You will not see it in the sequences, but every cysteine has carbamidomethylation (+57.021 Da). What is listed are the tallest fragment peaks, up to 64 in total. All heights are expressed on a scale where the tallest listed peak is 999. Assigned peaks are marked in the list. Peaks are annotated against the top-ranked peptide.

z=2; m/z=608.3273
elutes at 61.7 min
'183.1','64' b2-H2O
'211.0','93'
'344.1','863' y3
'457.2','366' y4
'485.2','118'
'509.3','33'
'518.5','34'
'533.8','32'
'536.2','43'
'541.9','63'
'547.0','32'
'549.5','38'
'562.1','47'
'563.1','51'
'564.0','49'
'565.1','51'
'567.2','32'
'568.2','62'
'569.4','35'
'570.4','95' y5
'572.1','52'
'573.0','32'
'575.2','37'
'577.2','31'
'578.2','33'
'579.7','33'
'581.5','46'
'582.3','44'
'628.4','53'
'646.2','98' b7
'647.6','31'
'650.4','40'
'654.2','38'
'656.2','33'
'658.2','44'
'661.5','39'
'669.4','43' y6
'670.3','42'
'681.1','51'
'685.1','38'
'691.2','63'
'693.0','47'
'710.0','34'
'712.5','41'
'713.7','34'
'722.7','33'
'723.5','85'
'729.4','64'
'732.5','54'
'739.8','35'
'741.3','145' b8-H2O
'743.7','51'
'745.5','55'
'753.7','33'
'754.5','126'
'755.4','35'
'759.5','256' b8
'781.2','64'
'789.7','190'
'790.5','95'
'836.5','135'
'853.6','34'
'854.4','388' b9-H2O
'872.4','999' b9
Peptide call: EAATSSVLLPLD [85%]; else other [15%]
Monoisotopic mass: 1214.6394 Da
Error: +0.5 ppm
Matched intensity: 54%
Observed mass: 1214.640 Da
Peptide ends: one end was not made by the enzyme

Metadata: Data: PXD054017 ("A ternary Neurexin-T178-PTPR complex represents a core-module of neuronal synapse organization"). Species in the dataset: Mus musculus and Rattus norvegicus. Sample conditions: material: brain membrane fraction; genotype: HA-CBLN1 knock-in; treatment: affinity purification with anti-HA-CBLN1; method: Orbitrap Elite, CID top10. enzyme=trypsin. MS2 resolution: low (0.5 m/z tolerance).